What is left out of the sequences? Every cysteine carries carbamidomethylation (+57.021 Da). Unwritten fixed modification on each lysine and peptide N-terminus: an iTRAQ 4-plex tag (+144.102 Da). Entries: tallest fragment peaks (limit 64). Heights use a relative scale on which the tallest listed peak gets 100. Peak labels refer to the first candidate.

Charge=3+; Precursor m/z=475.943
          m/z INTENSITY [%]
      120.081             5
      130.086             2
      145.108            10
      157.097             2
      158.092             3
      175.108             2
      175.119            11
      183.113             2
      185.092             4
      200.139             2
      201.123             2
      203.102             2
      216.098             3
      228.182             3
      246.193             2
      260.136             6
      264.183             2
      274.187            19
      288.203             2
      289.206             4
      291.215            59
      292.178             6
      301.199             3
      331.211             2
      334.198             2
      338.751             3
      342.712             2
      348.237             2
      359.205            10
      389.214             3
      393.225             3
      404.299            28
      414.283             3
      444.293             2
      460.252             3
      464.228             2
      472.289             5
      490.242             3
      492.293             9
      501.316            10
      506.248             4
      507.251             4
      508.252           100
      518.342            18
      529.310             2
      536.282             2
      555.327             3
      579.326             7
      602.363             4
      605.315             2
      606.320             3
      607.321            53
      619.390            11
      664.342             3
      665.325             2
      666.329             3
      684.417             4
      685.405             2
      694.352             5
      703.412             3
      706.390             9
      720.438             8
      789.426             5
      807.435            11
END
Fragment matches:
- 120.081: F immonium
- 145.108: tag ion
- 175.108: int. TT-CO
- 183.113: int. VT-H2O
- 185.092: int. TT-H2O
- 201.123: int. VT
- 203.102: int. TT
- 216.098: int. TN
- 264.183: a1
- 274.187: y1-NH3
- 291.215: y1
- 292.178: b1
- 393.225: b2
- 404.299: y2
- 490.242: b3-H2O
- 501.316: y3-NH3
- 508.252: b3
- 518.342: y3
- 579.326: a4
- 602.363: y4-NH3
- 607.321: b4
- 619.390: y4
- 703.412: y5-NH3
- 706.390: b5
- 720.438: y5
- 789.426: b6-H2O
- 807.435: b6
Proposed sequence: FTDVVTTNLK - 99%
PTMs: only the fixed ones
Chemical formula: C59[13C]6H108N14[15N]2O19
Monoisotopic mass: 1424.8119 Da

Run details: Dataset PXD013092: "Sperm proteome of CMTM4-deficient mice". The sample was prepared from Mus musculus. Conditions of this sample: material: sperm; itraq mix: Cmtm4 knockout and wild type. Digestion enzyme: trypsin. Data were collected on Q Exactive.